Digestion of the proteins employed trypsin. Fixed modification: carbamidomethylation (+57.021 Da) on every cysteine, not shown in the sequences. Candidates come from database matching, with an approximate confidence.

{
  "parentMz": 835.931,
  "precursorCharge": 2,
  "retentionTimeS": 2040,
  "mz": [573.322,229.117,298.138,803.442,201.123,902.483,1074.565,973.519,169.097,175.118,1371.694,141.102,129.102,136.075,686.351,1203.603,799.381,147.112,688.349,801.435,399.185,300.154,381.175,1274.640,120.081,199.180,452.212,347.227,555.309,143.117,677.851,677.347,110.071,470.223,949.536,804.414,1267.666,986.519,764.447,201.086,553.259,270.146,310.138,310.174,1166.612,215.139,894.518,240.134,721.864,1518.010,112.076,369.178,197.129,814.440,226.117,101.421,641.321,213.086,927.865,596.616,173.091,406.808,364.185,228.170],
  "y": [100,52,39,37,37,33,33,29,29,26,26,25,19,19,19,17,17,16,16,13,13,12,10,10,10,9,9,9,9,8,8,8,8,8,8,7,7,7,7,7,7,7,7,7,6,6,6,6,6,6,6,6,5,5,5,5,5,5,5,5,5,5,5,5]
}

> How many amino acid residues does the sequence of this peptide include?
16 residues long.

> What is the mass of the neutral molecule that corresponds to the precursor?
Result 1669.847 Da; calc: (m/z − 1.00728) × 2.

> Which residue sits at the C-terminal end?
K, that is, lysine.

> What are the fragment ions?
147.11 [y1] | 347.23 [y3] | 573.32 [y5] | 688.35 [y6] | 801.44 [y7] | 902.48 [y8] | 973.52 [y9] | 1074.57 [y10] | 1203.60 [y11] | 1274.64 [y12] | 1371.69 [y13] | 686.35 [y13++] | 721.86 [y14++] | 229.12 [b2] | 300.15 [b3] | 129.10 [y1-H2O] | 228.17 [y2-H2O] | 555.31 [y5-H2O] | 677.35 [y13-H2O++] | 201.12 [a2] | 141.10 [internal AP-CO] | 169.10 [internal AP] | 173.09 [internal TA] | 197.13 [internal TL-H2O] | 201.09 [internal AE] | 213.09 [internal DP] | 215.14 [internal TL] | 240.13 [internal APA] | 298.14 [internal PAE] | 369.18 [internal APAE] | 399.19 [internal PAET] | 470.22 [internal PAETA] | 677.85 [y13-H2O++ 13C]

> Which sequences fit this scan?
DLAPAETATLDPETVK
Conf.: confident

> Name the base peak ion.
For m/z 573.322, the assignment is y5: the last 5 residues (PETVK), charge 1+.

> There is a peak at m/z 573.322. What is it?
The signal at m/z 573.322 is annotated y5: the last 5 residues (PETVK), charge 1+.

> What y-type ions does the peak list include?
y1, y3, y5, y6, y7, y8, y9, y10, y11, y12, y13 and y14.

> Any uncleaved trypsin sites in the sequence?
There are none.